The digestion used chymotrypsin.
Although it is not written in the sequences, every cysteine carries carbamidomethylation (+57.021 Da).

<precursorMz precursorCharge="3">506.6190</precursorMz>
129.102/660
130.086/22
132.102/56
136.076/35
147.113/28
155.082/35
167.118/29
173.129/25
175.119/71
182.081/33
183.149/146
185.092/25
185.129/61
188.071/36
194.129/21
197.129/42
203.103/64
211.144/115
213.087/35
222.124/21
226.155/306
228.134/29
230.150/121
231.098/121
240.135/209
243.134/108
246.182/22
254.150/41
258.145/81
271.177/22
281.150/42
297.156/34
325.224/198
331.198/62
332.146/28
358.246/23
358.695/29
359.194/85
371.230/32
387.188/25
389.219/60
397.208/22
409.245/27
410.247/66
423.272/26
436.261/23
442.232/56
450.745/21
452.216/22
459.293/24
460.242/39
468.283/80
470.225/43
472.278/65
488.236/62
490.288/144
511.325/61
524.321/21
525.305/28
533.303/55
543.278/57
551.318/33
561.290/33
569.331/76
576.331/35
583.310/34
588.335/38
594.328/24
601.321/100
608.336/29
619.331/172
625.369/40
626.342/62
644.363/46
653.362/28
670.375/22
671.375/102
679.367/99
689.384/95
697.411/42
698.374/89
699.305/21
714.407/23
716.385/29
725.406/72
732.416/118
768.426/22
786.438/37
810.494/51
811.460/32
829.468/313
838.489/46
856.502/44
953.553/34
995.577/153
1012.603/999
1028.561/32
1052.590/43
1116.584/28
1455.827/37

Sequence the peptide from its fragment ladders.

The 3+ precursor ion, m/z 506.6190, has neutral mass 1516.835 Da.

With water plus a proton (19.018) as the starting point, the y ladder from the C-terminus reads:
y1 132.102: +113.084 = L/I
y(n) 490.288: +358.186 = a gap (residues unknown)
y(n) 619.331: +129.043 = E
y(n) 732.416: +113.085 = L/I
y(n) 829.468: +97.052 = P
What remains between the final y ion and the whole peptide (MH+)? 688.37 = a gap (residues unknown)

Starting from a proton (1.007), the b series reads from the N-terminus:
b2 230.150: +229.143 = a gap, perhaps K + T
b3 358.246: +128.096 = K
b4 459.293: +101.047 = T
b5 588.335: +129.042 = E
b6 689.384: +101.049 = T
b7 786.438: +97.054 = P
b9 1028.561: +242.123 = a gap, perhaps E + L/I, or K + N

Reading, N- to C-terminus: (229.143 Da)KTETPLE(358.186 Da)L (unresolved stretches are given as masses). Leu and Ile weigh the same, so both are written L.

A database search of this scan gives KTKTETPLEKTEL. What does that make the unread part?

229.143 = KT (calculated 229.143)
358.186 = KTE (calculated 358.185)
The whole peptide comes to 1516.835 Da, against 1516.835 measured.

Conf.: secure
Fragment assignments:
132.102 → y1 +L
490.288 → y4 +KTE
619.331 → y5 +E
732.416 → y6 +L
829.468 → y7 +P
230.150 → b2 +KT
358.246 → b3 +K
459.293 → b4 +T
588.335 → b5 +E
689.384 → b6 +T
786.438 → b7 +P
1028.561 → b9 +LE
243.134 → y2-H2O
472.278 → y4-H2O
601.321 → y5-H2O
714.407 → y6-H2O
811.460 → y7-H2O
671.375 → b6-H2O
768.426 → b7-H2O
331.198 → internal-TKT
332.146 → internal-TET
359.194 → internal-KTE
371.230 → internal-LEK
460.242 → internal-TKTE
468.283 → internal-PLEK
488.236 → internal-EKTE
569.331 → internal-PLEKT
698.374 → internal-PLEKTE